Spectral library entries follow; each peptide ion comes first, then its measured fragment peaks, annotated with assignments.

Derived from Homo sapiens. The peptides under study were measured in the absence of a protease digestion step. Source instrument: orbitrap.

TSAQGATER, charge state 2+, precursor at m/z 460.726
- (74.061 m/z, 17) = a1
- (84.045 m/z, 5) = immonium E-18
- (89.072 m/z, 5)
- (101.072 m/z, 12) = immonium Q
- (116.071 m/z, 9)
- (129.103 m/z, 4)
- (131.082 m/z, 5) = internal SA-28
- (143.082 m/z, 10)
- (145.061 m/z, 2)
- (159.077 m/z, 8) = internal SA
- (161.092 m/z, 37) = a2
- (171.077 m/z, 33) = b2-18
- (175.071 m/z, 2)
- (175.120 m/z, 14) = y1
- (183.077 m/z, 5)
- (189.087 m/z, 31) = b2
- (200.103 m/z, 10) = internal AQ
- (242.114 m/z, 24) = b3-18
- (260.125 m/z, 3) = b3
- (277.151 m/z, 8)
- (287.135 m/z, 3) = y2-17
- (304.161 m/z, 4) = y2
- (313.649 m/z, 2)
- (331.167 m/z, 6) = y6^2
- (349.167 m/z, 3)
- (349.664 m/z, 3)
- (358.173 m/z, 4) = y7-17^2
- (370.169 m/z, 2) = b4-18
- (388.182 m/z, 5) = b4
- (395.169 m/z, 4)
- (405.211 m/z, 11) = y3
- (476.246 m/z, 12) = y4
- (533.269 m/z, 100) = y5
- (643.313 m/z, 27) = y6-18
- (644.302 m/z, 22) = y6-17
- (661.328 m/z, 47) = y6
- (697.335 m/z, 6)
- (732.365 m/z, 62) = y7
- (819.402 m/z, 9) = y8
- (920.485 m/z, 3)
Posterior probability: 0.99

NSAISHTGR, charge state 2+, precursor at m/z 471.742
- (70.066 m/z, 21)
- (84.082 m/z, 10)
- (86.097 m/z, 12) = immonium L/I
- (87.056 m/z, 7) = a1
- (88.040 m/z, 4)
- (110.072 m/z, 22) = immonium H
- (129.103 m/z, 16)
- (147.113 m/z, 5)
- (157.060 m/z, 4)
- (159.077 m/z, 7) = internal SA
- (174.088 m/z, 14) = a2
- (175.120 m/z, 7) = y1
- (199.108 m/z, 10)
- (202.082 m/z, 36) = b2
- (227.101 m/z, 11)
- (235.627 m/z, 4) = y4^2
- (239.113 m/z, 4) = internal HT
- (245.124 m/z, 5) = a3
- (255.109 m/z, 8) = b3-18
- (256.093 m/z, 4) = b3-17
- (261.156 m/z, 12)
- (273.120 m/z, 28) = b3
- (333.188 m/z, 9) = y3
- (335.685 m/z, 9) = y6^2
- (393.199 m/z, 51)
- (419.712 m/z, 5)
- (462.735 m/z, 6) = prec-18^2
- (463.230 m/z, 8) = prec-17^2
- (557.280 m/z, 100) = y5
- (559.296 m/z, 30)
- (632.327 m/z, 7)
- (670.364 m/z, 49) = y6
- (688.339 m/z, 22)
- (741.400 m/z, 44) = y7
- (767.377 m/z, 7)
- (774.363 m/z, 7)
- (785.395 m/z, 13)
- (828.430 m/z, 22) = y8
- (838.410 m/z, 6)
- (872.401 m/z, 6)
Posterior probability: 0.99

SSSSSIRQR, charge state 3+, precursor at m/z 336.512
- (70.064 m/z, 6)
- (84.045 m/z, 11) = immonium Q-17
- (102.056 m/z, 13)
- (112.087 m/z, 3) = immonium R-17
- (129.066 m/z, 11)
- (129.102 m/z, 3)
- (138.055 m/z, 5)
- (140.071 m/z, 8)
- (147.077 m/z, 24) = a2
- (147.114 m/z, 5)
- (157.061 m/z, 3) = b2-18
- (175.072 m/z, 11) = b2
- (175.119 m/z, 6) = y1
- (185.092 m/z, 5)
- (202.054 m/z, 2)
- (219.081 m/z, 2)
- (244.093 m/z, 2) = b3-18
- (303.177 m/z, 2) = y2
- (330.202 m/z, 3) = y5^2
- (333.188 m/z, 6)
- (442.252 m/z, 5) = y3-17
- (555.336 m/z, 3) = y4-17
- (558.336 m/z, 34)
- (641.370 m/z, 8)
- (642.367 m/z, 9) = y5-17
- (677.352 m/z, 2)
- (705.370 m/z, 9)
- (712.408 m/z, 8)
- (729.398 m/z, 5) = y6-17
- (746.427 m/z, 18) = y6
- (776.408 m/z, 15)
- (803.450 m/z, 3)
- (815.448 m/z, 10) = y7-18
- (833.459 m/z, 100) = y7
- (843.445 m/z, 3)
- (877.459 m/z, 3)
- (884.469 m/z, 20)
- (902.482 m/z, 10) = y8-18
- (920.491 m/z, 61) = y8
- (930.478 m/z, 10)
Posterior probability: 0.99

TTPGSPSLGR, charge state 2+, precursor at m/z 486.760
- (70.064 m/z, 18) = immonium P
- (72.082 m/z, 2)
- (86.097 m/z, 2) = immonium L/I
- (112.076 m/z, 1)
- (127.087 m/z, 1) = internal PG-28
- (130.087 m/z, 8)
- (143.118 m/z, 3) = internal LG-28
- (155.082 m/z, 9) = internal PG
- (157.098 m/z, 5)
- (159.076 m/z, 1)
- (171.113 m/z, 3) = internal LG
- (175.107 m/z, 13) = a2
- (185.093 m/z, 1) = b2-18
- (203.103 m/z, 10) = b2
- (214.118 m/z, 1)
- (242.114 m/z, 9) = internal PGS
- (242.150 m/z, 1)
- (265.159 m/z, 2) = y5^2
- (308.675 m/z, 1) = y6^2
- (369.226 m/z, 1)
- (431.238 m/z, 2)
- (432.258 m/z, 2) = y4
- (529.311 m/z, 20) = y5
- (598.333 m/z, 20) = y6-18
- (616.342 m/z, 10) = y6
- (659.350 m/z, 2)
- (673.363 m/z, 21) = y7
- (730.386 m/z, 1)
- (752.404 m/z, 8) = y8-18
- (770.418 m/z, 100) = y8
- (801.425 m/z, 3)
- (802.447 m/z, 1)
- (910.475 m/z, 8)
- (971.504 m/z, 3)
Posterior probability: 0.99

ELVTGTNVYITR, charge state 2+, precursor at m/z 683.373
- (102.056 m/z, 1) = a1
- (120.081 m/z, 2)
- (159.077 m/z, 1) = internal TG
- (173.129 m/z, 3) = internal VT-28
- (175.120 m/z, 7) = y1
- (183.113 m/z, 2) = internal VT-18
- (185.165 m/z, 2) = internal LV-28
- (197.129 m/z, 6)
- (201.123 m/z, 8) = internal VT
- (213.160 m/z, 1) = internal LV
- (215.139 m/z, 38) = a2
- (225.124 m/z, 7) = b2-18
- (243.134 m/z, 38) = b2
- (276.168 m/z, 6) = y2
- (296.198 m/z, 4)
- (324.193 m/z, 4) = b3-18
- (342.204 m/z, 4) = b3
- (389.252 m/z, 5) = y3
- (407.229 m/z, 2)
- (425.240 m/z, 5) = b4-18
- (443.250 m/z, 1) = b4
- (453.244 m/z, 2) = y8-18^2
- (473.236 m/z, 2)
- (512.774 m/z, 1) = y9^2
- (552.315 m/z, 22) = y4
- (651.383 m/z, 8) = y5
- (765.426 m/z, 16) = y6
- (866.474 m/z, 15) = y7
- (905.484 m/z, 4) = y8-18
- (906.473 m/z, 2) = y8-17
- (923.495 m/z, 58) = y8
- (955.521 m/z, 2)
- (980.516 m/z, 3)
- (993.465 m/z, 4)
- (1006.534 m/z, 14) = y9-18
- (1007.520 m/z, 4) = y9-17
- (1024.544 m/z, 100) = y9
- (1105.598 m/z, 2) = y10-18
- (1123.613 m/z, 33) = y10
- (1127.604 m/z, 2)
Posterior probability: 0.99

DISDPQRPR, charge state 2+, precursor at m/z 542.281
- (86.097 m/z, 2) = immonium L/I
- (112.087 m/z, 1) = immonium R-17
- (129.103 m/z, 1)
- (175.119 m/z, 2) = y1
- (201.124 m/z, 12) = a2
- (229.119 m/z, 3) = b2
- (272.172 m/z, 3) = y2
- (533.277 m/z, 1) = prec-18^2
- (533.769 m/z, 3) = prec-17^2
- (636.357 m/z, 10) = y5-17
- (653.384 m/z, 100) = y5
- (666.340 m/z, 2)
- (669.390 m/z, 1)
- (751.390 m/z, 1) = y6-17
- (768.422 m/z, 2)
- (812.389 m/z, 1) = b7
- (838.417 m/z, 4) = y7-17
- (855.448 m/z, 5) = y7
- (926.485 m/z, 3)
- (927.459 m/z, 1)
- (968.528 m/z, 20) = y8
- (1083.554 m/z, 91) = prec
Posterior probability: 0.99